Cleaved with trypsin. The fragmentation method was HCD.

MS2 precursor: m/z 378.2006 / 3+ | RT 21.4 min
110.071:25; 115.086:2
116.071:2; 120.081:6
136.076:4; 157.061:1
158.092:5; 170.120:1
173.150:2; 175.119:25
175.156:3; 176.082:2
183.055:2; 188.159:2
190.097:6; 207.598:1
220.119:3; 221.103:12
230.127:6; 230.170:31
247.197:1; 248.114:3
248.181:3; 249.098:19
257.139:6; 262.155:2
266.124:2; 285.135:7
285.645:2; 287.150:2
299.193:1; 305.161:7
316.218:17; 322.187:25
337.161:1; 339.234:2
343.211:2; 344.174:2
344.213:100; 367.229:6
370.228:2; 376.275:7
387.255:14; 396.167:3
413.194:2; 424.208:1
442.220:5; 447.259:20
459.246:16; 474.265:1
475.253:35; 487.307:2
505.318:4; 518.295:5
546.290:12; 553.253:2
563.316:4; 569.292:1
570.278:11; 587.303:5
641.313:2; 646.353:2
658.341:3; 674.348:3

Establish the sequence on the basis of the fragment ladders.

Precursor m/z 378.2006, charge 3+, neutral mass 1131.580 Da.

For the y series, read from the C-terminus and start from water plus a proton (19.018):
y1 175.119: +156.101 = R
y2 322.187: +147.068 = F
y3 459.246: +137.059 = H
y4 587.303: +128.057 = Q
y5 658.341: +71.038 = A
The gap from the last y ion to the whole peptide (MH+) is 474.25, which corresponds to a gap (could be M + N, after taking off the terminal +229.16, in either order)

b series, reading in from the N-terminus, initial value a proton (1.007):
b1 344.213: +343.206 = N with the terminal +229.16
b2 475.253: +131.040 = M
b3 546.290: +71.037 = A
b4 674.348: +128.058 = Q
Interval from the last b ion to the full peptide (MH+ less H2O): 440.23 = a stretch that the mass alone does not identify

Sequence matched: [+229.1629]-NMAQHFR (theoretical mass 1131.581 Da).

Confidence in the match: 99%
Fragment assignments: 175.119: y1 +R; 322.187: y2 +F; 459.246: y3 +H; 230.127: y3(2+); 587.303: y4 +Q; 658.341: y5 +A; 220.119: y5(3+); 344.213: b1 +[+229.1629]-N; 475.253: b2 +M; 546.290: b3 +A; 674.348: b4 +Q; 158.092: y1-NH3; 305.161: y2-NH3; 442.220: y3-NH3; 569.292: y4-H2O; 570.278: y4-NH3; 285.645: y4-NH3(2+); 641.313: y5-NH3; 316.218: a1; 447.259: a2; 518.295: a3; 646.353: a4; 257.139: int(HF-CO); 266.124: int(QH); 285.135: int(HF); 337.161: int(AQH); 413.194: int(QHF); 110.071: immonium H; 120.081: immonium F; 230.170: tag ion